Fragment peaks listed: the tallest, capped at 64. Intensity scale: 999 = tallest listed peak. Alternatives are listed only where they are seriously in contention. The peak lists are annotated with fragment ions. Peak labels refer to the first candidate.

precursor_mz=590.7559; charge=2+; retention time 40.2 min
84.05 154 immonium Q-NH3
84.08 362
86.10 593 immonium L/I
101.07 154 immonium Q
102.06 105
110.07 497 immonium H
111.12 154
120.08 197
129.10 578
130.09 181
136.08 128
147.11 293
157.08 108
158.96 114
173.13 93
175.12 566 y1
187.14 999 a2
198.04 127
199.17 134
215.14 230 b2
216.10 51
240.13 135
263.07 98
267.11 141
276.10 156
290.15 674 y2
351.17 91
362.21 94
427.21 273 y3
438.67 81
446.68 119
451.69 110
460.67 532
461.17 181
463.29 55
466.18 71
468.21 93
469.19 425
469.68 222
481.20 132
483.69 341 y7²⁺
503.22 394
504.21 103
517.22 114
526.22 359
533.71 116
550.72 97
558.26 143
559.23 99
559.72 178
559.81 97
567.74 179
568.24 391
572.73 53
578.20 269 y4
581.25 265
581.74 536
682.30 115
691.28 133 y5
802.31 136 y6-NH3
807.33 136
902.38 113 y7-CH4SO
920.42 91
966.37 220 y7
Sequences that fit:
#1 TIM(+15.99)QLC(+47.98)HDR (probable)
Modifications: oxidation on M3 and trioxidation on C6 | Intensity explained: 38% | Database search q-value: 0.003 | Protein: DNA-directed RNA polymerases I, II, and III subunit RPABC1 (POLR2E, P19388) | Protein positions: 16-24 | Neutral mass: 1179.497 Da | Residues the ladder does not order: T1-I2, M3-Q4

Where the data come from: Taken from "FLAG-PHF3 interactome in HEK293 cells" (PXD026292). The sample was obtained from Homo sapiens. Recorded for this sample: strain: HEK293T; material: cells (anti-FLAG immunoprecipitate); time: 48 h after transfection. Digestion: trypsin. The measurements used Q Exactive as the mass spectrometer and HCD for fragmentation.